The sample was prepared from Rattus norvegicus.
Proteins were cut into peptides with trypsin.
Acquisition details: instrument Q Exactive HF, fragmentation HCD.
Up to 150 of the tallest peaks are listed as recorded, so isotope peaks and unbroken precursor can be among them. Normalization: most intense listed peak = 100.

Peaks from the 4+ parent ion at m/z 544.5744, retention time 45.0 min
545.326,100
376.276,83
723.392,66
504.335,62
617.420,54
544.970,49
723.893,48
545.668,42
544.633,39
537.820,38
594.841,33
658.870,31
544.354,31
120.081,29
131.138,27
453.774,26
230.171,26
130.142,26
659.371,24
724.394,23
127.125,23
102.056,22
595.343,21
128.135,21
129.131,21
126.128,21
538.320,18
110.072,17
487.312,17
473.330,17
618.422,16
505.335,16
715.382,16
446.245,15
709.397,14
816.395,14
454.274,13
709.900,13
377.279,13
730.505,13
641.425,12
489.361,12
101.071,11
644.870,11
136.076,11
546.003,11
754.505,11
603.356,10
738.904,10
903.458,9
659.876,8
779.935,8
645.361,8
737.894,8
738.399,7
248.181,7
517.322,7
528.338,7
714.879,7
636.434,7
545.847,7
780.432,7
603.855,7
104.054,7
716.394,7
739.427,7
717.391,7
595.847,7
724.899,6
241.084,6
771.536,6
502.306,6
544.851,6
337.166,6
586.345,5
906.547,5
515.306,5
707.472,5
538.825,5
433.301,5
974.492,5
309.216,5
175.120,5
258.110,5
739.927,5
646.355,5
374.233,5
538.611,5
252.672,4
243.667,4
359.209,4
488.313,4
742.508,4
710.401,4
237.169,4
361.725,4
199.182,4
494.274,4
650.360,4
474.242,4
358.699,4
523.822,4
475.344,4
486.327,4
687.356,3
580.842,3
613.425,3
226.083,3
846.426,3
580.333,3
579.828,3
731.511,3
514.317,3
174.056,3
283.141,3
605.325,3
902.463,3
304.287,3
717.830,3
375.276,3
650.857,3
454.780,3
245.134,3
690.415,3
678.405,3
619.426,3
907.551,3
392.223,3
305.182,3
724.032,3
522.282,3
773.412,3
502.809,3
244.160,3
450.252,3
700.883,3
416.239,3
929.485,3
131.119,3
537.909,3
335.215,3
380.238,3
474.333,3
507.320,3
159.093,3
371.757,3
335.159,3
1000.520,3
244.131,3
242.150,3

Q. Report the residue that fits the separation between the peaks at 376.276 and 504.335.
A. The spacing of 128.059 matches glutamine (Q), whose residue mass is 128.059.

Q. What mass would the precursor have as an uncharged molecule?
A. 2174.268 Da, where the mass equals 4 times (m/z − 1.00728).

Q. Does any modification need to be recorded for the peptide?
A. Yes. Modification(s): a TMT 6/10/11-plex tag on the N-terminus and a TMT 6/10/11-plex tag on K14.

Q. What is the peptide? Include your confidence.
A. (+229.16)-RIPYFPANQEILQK(+229.16), confident, 99%

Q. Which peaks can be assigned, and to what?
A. 101.071 immonium Q, 102.056 immonium E, 120.081 immonium F, 126.128 tag reporter, 127.125 tag reporter, 128.135 tag reporter, 129.131 tag reporter, 130.142 tag reporter, 131.138 tag reporter, 136.076 immonium Y, 230.171 cleaved tag, 242.150 internal LQ, 244.160 y2-17^2+, 252.672 y2^2+, 258.110 internal QE, 283.141 internal PAN, 309.216 y3^2+, 376.276 y1, 377.279 y1 M+1, 380.238 b4^2+, 453.774 b5^2+, 454.274 b5^2+ M+1, 454.780 b5^2+ M+2, 486.327 y2-18, 487.312 y2-17, 488.313 y2-17 M+1, 502.306 b6^2+, 502.809 b6^2+ M+1, 504.335 y2, 505.335 y2 M+1, 537.820 b7^2+, 538.320 b7^2+ M+1, 538.825 b7^2+ M+2, 594.841 b8^2+, 595.343 b8^2+ M+1, 595.847 b8^2+ M+2, 617.420 y3, 618.422 y3 M+1, 619.426 y3 M+2, 650.360 b9-17^2+, 650.857 b9-17^2+ M+1, 658.870 b9^2+, 659.371 b9^2+ M+1, 659.876 b9^2+ M+2, 714.879 b10-17^2+, 723.392 b10^2+, 723.893 b10^2+ M+1, 724.394 b10^2+ M+2, 724.899 b10^2+ M+3, 730.505 y4, 731.511 y4 M+1, 779.935 b11^2+, 780.432 b11^2+ M+1, 906.547 b5, 907.551 b5 M+1
Probably co-isolated: (+229.16)-GEVAEMFSYEESNPK(+229.16), charge 4, m/z 544.52; its peaks: 473.330 y2, 515.306 b3, 586.345 b4, 715.382 b5, 846.426 b6